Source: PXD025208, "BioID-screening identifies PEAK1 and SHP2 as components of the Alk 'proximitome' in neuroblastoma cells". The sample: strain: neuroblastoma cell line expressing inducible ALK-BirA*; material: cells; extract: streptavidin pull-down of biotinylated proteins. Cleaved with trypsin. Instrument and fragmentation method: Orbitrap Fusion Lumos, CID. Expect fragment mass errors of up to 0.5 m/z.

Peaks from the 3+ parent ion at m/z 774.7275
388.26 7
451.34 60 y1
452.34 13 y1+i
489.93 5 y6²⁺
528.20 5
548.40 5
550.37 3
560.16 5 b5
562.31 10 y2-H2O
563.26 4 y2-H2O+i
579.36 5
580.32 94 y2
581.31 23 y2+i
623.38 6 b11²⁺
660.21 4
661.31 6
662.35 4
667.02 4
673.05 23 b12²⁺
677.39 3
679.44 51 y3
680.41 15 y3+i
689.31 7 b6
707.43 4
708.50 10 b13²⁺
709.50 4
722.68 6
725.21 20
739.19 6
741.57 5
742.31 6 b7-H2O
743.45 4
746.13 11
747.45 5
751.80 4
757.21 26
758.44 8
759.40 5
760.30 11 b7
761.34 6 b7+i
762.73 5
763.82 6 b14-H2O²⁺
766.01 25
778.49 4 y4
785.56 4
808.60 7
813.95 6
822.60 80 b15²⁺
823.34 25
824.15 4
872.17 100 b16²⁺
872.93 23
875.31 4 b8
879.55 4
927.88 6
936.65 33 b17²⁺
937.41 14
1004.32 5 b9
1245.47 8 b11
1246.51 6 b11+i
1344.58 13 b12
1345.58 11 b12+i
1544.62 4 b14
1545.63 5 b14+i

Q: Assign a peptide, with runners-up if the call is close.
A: SQESQEADEQLVAEVVEK[+304.2071]
Probability: 99%
Competing matches: none

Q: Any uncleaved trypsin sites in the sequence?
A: None present.

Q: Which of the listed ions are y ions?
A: y1, y2, y3, y4 and y6.

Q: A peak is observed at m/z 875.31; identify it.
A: m/z: 875.31 | Ion: b8 | Description: the first 8 residues (SQESQEAD), charge 1+

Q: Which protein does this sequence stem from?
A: Transforming acidic coiled-coil-containing protein 1 (TACC1, O75410), residues 91 to 108.